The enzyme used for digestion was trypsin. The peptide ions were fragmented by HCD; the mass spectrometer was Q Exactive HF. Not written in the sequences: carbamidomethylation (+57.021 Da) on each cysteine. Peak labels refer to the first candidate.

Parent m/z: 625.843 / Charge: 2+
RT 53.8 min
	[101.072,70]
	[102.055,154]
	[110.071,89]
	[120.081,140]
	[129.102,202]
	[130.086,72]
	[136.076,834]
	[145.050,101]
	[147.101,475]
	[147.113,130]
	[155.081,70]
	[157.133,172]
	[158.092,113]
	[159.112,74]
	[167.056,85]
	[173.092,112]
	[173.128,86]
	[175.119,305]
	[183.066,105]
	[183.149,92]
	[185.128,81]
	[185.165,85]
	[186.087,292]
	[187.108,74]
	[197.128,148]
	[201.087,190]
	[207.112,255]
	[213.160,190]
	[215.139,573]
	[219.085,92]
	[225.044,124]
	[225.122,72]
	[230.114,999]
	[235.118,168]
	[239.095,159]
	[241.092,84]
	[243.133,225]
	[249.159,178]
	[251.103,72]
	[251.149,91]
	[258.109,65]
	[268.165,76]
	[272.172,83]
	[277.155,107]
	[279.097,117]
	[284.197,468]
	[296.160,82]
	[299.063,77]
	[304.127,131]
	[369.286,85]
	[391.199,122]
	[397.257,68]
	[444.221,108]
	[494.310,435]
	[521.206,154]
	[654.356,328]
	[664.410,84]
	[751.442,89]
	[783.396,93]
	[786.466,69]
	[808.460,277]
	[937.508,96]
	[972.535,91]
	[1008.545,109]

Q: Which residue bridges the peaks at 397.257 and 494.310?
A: For a gap of 97.053, the match is proline (P), with residue mass 97.053.

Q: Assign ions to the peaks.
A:
* 147.11 = y1 +K
* 397.26 = y3 +HL
* 494.31 = y4 +P
* 664.41 = y6 +GL
* 751.44 = y7 +S
* 808.46 = y8 +G
* 937.51 = y9 +E
* 1008.55 = y10 +A
* 243.13 = b2 +EL
* 129.10 = y1-H2O
* 130.09 = y1-NH3
* 225.12 = b2-H2O
* 296.16 = b3-H2O
* 102.06 = a1
* 215.14 = a2
* 258.11 = int. AEG
* 268.17 = int. GLP
* 110.07 = Imm-H

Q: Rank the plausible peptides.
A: ELAEGSGLPHLK
How sure: 0.99